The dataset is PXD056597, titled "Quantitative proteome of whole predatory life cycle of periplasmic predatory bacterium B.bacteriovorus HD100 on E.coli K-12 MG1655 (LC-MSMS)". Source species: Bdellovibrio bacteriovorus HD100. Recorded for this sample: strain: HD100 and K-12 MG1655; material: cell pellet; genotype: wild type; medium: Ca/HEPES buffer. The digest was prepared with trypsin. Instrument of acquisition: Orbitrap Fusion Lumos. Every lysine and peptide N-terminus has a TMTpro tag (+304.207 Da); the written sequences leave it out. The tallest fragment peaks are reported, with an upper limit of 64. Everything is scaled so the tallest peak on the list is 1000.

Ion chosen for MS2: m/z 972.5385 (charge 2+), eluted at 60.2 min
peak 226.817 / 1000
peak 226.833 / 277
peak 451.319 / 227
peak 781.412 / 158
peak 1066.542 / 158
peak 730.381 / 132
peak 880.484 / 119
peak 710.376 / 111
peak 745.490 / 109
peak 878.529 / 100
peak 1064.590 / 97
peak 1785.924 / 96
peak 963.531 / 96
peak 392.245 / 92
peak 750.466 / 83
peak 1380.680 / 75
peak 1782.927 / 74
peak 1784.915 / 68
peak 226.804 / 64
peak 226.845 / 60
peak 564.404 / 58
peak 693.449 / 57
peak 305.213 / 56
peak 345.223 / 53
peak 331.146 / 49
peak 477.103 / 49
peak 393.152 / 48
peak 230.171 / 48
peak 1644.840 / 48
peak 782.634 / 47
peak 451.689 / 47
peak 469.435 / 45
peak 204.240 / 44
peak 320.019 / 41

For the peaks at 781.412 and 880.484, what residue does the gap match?
A residue mass of 99.068, that of valine (V), matches the observed gap of 99.072.

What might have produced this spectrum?
SGGGFAVADQGEIK, 0.99

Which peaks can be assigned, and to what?
305.213 [intact tag], 392.245 [b1], 451.319 [y1], 564.404 [y2], 693.449 [y3], 710.376 [b5], 750.466 [y4], 781.412 [b6], 878.529 [y5], 880.484 [b7], 963.531 [precursor-H2O++], 1064.590 [y7], 1066.542 [b9], 1380.680 [b12]

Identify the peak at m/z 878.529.
The peak at m/z 878.529 is the ion y5, which here means the last 5 residues (QGEIK), charge 1+.

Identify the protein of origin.
Adenine deaminase (ade, Q6MJY0), residues 496 to 509.

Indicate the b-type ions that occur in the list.
b1, b5, b6, b7, b9 and b12.

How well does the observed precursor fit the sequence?
The calculated m/z comes out at 972.5377, for an error of +0.8 ppm.